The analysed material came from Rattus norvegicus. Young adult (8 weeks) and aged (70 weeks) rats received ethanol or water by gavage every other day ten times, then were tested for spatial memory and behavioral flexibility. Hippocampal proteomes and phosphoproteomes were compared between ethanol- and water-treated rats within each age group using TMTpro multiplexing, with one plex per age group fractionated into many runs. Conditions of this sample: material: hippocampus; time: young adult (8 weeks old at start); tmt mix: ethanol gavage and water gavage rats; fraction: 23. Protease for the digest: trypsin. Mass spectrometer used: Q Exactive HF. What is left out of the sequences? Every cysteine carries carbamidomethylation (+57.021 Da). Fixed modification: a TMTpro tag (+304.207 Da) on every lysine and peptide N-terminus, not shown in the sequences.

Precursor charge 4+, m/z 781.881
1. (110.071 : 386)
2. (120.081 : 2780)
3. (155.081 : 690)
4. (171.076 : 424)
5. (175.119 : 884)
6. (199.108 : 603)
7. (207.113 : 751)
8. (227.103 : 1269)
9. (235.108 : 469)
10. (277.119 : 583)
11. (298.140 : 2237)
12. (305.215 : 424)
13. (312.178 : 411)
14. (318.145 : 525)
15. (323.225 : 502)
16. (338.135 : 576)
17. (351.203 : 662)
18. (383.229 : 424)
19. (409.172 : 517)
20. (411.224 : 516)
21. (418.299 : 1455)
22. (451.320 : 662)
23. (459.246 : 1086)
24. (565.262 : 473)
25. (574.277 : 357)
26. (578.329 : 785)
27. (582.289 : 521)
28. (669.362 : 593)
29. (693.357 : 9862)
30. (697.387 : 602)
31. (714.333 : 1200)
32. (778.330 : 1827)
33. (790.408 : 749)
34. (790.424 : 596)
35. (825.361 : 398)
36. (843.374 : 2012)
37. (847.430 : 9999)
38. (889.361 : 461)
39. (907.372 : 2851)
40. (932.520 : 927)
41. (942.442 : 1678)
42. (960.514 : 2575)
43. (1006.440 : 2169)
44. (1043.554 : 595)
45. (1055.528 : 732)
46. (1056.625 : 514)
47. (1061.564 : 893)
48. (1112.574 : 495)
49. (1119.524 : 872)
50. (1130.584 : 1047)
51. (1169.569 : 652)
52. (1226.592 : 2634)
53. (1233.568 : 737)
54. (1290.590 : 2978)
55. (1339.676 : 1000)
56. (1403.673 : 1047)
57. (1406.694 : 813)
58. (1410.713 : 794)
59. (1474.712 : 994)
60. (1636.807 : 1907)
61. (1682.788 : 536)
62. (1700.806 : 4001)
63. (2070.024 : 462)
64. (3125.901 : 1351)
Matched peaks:
ion	m/z
b5	847.430
b3	693.357
y15	1700.806
y11	1290.590
y7	907.372
F immonium	120.081
y11-CH4SO	1226.592
b6	960.514
int PEA	298.140
y8	1006.440
y7-CH4SO	843.374
y15-CH4SO	1636.807
y6	778.330
y8-CH4SO	942.442
b1	418.299
int EP	227.103
y6-CH4SO	714.333
y3	459.246
b8-H2O	1130.584
y12	1403.673
y12-CH4SO	1339.676
y13	1474.712
a6	932.520
b7	1061.564
y1	175.119
y9	1119.524
b10-H2O	1406.694
y13-CH4SO	1410.713
b2	578.329
int SF-CO	207.113
b4	790.408
y10	1233.568
y9-CH4SO	1055.528
int PG	155.081
y10-CH4SO	1169.569
int EP-CO	199.108
b7-H2O	1043.554
int FE	277.119
y15-H2O	1682.788
int PEALGN	582.289
int PEAL	411.224
int SF	235.108
y7-H2O	889.361
tag ion	305.215
y2	312.178
H immonium	110.071
y4	574.277
Best match: ICDPGLTSFEPEALGNLVEGM[Oxidation]DFHR
Match confidence: very high, 99%
Modifications: oxidation on M21 | Elemental formula: C130[13C]7H211N33[15N]2O44S2 | Matched intensity: 88% | Bonds covered: 20 of 24 | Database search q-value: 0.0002 | Protein match: Calcium/calmodulin-dependent protein kinase type II subunit beta (Camk2b, P08413) | Protein positions: 436-460 | Taxon: Rattus norvegicus | Measured neutral mass: 3123.495 Da | Order not shown by the fragments: S8-E10, P11-E12, G20-M21